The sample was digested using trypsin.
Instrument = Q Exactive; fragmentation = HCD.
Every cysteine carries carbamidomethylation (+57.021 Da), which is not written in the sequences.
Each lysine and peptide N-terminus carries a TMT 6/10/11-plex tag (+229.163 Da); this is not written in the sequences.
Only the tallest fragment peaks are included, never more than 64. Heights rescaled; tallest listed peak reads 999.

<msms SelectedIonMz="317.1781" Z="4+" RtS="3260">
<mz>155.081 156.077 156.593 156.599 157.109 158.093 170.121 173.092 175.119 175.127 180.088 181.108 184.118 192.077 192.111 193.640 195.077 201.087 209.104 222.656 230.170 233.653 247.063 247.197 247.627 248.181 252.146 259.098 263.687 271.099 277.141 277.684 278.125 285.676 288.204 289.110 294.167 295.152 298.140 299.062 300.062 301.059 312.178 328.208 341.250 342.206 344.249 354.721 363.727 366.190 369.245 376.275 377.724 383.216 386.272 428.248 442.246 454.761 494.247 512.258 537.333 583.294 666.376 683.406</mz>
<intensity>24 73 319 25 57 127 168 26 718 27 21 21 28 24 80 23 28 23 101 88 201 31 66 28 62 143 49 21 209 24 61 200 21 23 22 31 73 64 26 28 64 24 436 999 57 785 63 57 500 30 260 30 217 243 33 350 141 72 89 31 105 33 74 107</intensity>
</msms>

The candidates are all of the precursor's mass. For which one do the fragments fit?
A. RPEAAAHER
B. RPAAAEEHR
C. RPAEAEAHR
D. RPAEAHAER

Which one? C, RPAEAEAHR. Ion matches (b and y): 8 for A, 6 for B, 14 for C and 9 for D.

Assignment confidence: secure, 99%
Fragment annotation: b4(2+) (342.206) | y1 (175.119) | y2 (312.178) | y2(2+) (156.593) | y3 (383.216) | b5(2+) (377.724) | whole tag (230.170) | b3(2+) (277.684) | b6(2+) (442.246) | y1-17 (158.093) | b4 (683.406) | b3-17 (537.333) | AH internal (209.104) | y4-18 (494.247) | y3(2+) (192.111) | b4-17 (666.376) | y2-18 (294.167) | y2-17 (295.152) | y4-18(2+) (247.627) | y1-18 (157.109) | y5 (583.294) | b1 (386.272) | y4 (512.258) | b2-17(2+) (233.653) | y3-17 (366.190) | AE-28 internal (173.092) | PAE internal (298.140) | b1(2+) (193.640) | AE internal (201.087) | AH-28 internal (181.108)